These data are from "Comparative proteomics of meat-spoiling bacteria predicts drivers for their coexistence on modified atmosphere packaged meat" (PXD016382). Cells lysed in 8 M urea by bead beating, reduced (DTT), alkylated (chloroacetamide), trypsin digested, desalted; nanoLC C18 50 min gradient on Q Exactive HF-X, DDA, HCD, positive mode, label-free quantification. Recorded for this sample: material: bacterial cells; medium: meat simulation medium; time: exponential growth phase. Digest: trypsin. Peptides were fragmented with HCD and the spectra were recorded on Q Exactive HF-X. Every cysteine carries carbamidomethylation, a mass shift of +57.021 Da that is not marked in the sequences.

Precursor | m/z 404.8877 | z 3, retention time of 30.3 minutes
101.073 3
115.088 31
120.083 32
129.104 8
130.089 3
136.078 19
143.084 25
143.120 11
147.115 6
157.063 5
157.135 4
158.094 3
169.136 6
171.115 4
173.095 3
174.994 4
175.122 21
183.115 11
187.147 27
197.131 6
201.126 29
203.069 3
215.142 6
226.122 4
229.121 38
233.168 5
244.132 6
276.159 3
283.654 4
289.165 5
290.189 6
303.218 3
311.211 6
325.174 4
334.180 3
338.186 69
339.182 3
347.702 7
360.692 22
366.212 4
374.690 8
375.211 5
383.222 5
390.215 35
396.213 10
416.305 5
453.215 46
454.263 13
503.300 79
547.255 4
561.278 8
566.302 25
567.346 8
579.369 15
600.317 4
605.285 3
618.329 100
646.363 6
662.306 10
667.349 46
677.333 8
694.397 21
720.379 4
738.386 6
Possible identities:
#1 SDQTTIIAAHR 85%
Mods: none
Elemental formula: C50H85N17O18
Mass error: +12.7 ppm
Explained intensity: 4%
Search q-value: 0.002
Order not shown by the fragments: S1-D2, Q3-I6, I7-A8, A9-H10
Annotated peaks: 158.09 [y1-NH3]; 175.12 [y1]; 203.07 [b2]; 383.22 [y3]; 567.35 [y5]